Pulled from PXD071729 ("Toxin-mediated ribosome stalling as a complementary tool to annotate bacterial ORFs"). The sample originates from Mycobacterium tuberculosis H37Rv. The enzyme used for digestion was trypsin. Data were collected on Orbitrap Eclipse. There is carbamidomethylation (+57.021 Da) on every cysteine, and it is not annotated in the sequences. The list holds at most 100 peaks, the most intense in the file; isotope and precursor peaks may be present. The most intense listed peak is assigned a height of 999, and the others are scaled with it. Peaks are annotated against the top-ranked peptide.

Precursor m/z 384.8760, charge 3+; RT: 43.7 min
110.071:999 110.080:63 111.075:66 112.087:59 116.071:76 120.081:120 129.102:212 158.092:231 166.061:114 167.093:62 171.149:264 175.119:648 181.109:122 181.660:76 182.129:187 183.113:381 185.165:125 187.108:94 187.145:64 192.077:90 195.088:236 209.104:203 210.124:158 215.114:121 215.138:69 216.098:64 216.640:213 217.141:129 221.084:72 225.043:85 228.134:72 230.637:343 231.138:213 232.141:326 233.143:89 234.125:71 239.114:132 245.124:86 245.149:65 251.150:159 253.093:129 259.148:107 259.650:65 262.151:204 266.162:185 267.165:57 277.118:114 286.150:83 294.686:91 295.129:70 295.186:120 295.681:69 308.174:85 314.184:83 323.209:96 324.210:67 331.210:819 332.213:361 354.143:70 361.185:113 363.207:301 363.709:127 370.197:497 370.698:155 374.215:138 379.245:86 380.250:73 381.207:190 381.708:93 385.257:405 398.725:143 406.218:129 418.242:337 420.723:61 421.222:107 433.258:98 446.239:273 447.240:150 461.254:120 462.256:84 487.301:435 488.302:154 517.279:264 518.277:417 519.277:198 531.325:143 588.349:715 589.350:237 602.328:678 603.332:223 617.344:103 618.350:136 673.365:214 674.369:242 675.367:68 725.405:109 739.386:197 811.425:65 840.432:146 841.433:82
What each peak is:
* 175.119 = y1+ +R
* 262.151 = y2+ +S
* 418.242 = y4+ +GV
* 531.325 = y5+ +L
* 588.349 = y6+ +G
* 725.405 = y7+ +H
* 363.207 = y7++
* 398.725 = y8++ +A
* 446.239 = b9++
* 158.092 = y1-NH3+
* 245.124 = y2-NH3+
* 216.098 = a2+
* 228.134 = int(GLG)
* 308.174 = int(HGL)
* 110.071 = imm. H
* 112.087 = imm. R-NH3
* 111.075 = imm. H M+1
* 363.709 = y7++ M+1
* 589.350 = y6+ M+1
Peptide candidates:
* NEIAHGLGVSR (near certain, 99%)
Mods: none; Bonds covered: 7 of 10; Order not shown by the fragments: N1-I3, G8-V9